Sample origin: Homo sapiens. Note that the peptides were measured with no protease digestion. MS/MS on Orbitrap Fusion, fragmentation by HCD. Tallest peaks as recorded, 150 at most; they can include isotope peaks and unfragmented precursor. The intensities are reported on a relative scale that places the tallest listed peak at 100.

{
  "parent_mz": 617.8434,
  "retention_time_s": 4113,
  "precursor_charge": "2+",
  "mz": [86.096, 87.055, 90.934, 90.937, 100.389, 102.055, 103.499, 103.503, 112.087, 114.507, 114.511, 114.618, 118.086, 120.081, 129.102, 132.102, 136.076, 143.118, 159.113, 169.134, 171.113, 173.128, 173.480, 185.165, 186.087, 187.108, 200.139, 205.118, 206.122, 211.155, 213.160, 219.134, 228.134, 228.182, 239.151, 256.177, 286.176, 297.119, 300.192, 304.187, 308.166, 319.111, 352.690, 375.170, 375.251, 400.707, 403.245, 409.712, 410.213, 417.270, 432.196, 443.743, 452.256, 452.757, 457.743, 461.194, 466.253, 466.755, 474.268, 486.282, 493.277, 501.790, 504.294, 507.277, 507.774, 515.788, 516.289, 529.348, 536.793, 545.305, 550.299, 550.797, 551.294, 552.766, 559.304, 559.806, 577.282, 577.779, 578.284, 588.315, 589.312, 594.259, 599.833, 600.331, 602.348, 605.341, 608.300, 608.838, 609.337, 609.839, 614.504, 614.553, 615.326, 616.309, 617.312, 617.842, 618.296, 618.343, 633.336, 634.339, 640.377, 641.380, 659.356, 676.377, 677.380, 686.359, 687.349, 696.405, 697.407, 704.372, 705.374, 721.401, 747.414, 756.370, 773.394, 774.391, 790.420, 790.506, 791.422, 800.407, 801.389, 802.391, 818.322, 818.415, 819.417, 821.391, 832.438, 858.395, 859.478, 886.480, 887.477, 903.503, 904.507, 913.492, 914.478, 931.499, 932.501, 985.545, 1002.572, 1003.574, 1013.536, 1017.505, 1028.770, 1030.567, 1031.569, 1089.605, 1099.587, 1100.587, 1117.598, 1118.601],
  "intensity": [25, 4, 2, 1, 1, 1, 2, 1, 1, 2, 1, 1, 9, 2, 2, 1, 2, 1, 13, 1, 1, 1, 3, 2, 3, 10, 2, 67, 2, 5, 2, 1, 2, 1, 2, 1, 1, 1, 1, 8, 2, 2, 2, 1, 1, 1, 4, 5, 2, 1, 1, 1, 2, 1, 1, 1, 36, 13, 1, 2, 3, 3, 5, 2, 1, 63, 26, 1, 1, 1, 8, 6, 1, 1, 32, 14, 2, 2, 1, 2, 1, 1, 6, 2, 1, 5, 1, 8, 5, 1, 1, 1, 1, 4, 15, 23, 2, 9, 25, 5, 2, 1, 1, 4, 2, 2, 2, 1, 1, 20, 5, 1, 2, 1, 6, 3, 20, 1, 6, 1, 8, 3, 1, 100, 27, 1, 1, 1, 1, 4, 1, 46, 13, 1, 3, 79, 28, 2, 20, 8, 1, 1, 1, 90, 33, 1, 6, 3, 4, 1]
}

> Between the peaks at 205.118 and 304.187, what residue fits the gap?
The spacing comes out at 99.069. That corresponds to valine (V), residue mass 99.068.

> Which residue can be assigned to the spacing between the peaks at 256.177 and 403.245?
The distance between the peaks is 147.068, which fits the residue mass of phenylalanine (F), 147.068.

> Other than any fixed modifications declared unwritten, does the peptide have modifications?
None.

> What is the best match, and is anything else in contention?
RVFTEANLVSV
How sure: 0.99
Alternatives: none

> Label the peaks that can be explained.
86.10 → imm. L/I
87.06 → imm. N
102.06 → imm. E
112.09 → imm. R-17
118.09 → y1
120.08 → imm. F
185.17 → int(LV-28)
186.09 → int(AN)
187.11 → y2-18
200.14 → int(NL-28)
205.12 → y2
206.12 → y2 iso1
213.16 → int(LV)
228.13 → int(NL)
228.18 → a2
239.15 → b2-17
256.18 → b2
286.18 → y3-18
300.19 → int(LVS)
304.19 → y3
308.17 → b5-18^2
352.69 → b6^2
375.25 → a3
400.71 → b7-18^2
403.25 → b3
409.71 → b7^2
410.21 → b7^2 iso1
417.27 → y4
457.74 → b8-17^2
466.25 → b8^2
466.76 → b8^2 iso1
486.28 → b4-18
504.29 → b4
507.28 → b9-17^2
507.77 → b9-17^2 iso1
515.79 → b9^2
516.29 → b9^2 iso1
550.30 → b10-18^2
550.80 → b10-18^2 iso1
551.29 → b10-18^2 iso2
559.30 → b10^2
559.81 → b10^2 iso1
602.35 → y6
605.34 → a5
608.84 → parent-18^2
609.34 → parent-18^2 iso1
609.84 → parent-18^2 iso2
615.33 → b5-18
617.84 → parent^2
618.34 → parent^2 iso1
633.34 → b5
634.34 → b5 iso1
676.38 → a6
677.38 → a6 iso1
686.36 → b6-18
687.35 → b6-17
704.37 → b6
705.37 → b6 iso1
790.42 → a7
791.42 → a7 iso1
800.41 → b7-18
801.39 → b7-17
802.39 → b7-17 iso1
818.42 → b7
819.42 → b7 iso1
832.44 → y8
903.50 → a8
904.51 → a8 iso1
913.49 → b8-18
914.48 → b8-17
931.50 → b8
932.50 → b8 iso1
1002.57 → a9
1003.57 → a9 iso1
1013.54 → b9-17
1030.57 → b9
1031.57 → b9 iso1
1089.61 → a10
1099.59 → b10-18
1100.59 → b10-18 iso1
1117.60 → b10
1118.60 → b10 iso1

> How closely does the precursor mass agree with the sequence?
Since the calculated m/z is 617.8431, the error works out to +0.4 ppm.

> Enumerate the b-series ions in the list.
b2, b3, b4, b5, b6, b7, b8, b9 and b10.

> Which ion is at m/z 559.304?
The m/z 559.304 peak is b10^2, meaning the first 10 residues (RVFTEANLVS), charge 2+.